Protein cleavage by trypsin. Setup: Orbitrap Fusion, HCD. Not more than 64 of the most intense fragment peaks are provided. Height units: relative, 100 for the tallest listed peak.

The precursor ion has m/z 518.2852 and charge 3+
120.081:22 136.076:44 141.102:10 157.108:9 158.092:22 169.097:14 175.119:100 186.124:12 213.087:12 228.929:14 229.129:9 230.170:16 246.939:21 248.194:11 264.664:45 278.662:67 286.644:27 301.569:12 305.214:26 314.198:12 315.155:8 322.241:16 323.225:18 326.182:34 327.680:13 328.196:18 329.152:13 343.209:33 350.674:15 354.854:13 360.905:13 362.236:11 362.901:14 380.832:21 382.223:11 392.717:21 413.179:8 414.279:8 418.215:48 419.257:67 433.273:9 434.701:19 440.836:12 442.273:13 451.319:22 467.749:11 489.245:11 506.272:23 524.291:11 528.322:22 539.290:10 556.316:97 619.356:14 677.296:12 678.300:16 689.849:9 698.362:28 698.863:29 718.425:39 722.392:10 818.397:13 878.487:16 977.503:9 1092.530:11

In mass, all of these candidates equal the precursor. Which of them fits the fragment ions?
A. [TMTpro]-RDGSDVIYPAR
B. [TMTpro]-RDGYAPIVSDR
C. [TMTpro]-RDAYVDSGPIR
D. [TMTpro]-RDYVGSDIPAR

Candidate A: [TMTpro]-RDGSDVIYPAR. b and y ions matched: 10 for A, 3 for B, 4 for C and 4 for D.

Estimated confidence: 0.99
Fragment matches: 136.076 Y immonium, 157.108 y1-H2O, 158.092 y1-NH3, 175.119 y1, 229.129 y2-NH3, 305.214 tag ion, 326.182 y3-NH3, 343.209 y3, 418.215 b5++, 467.749 b6++, 489.245 y4-NH3, 506.272 y4, 524.291 b7++, 619.356 y5, 718.425 y6, 818.397 b5-NH3, 977.503 y9, 1092.530 y10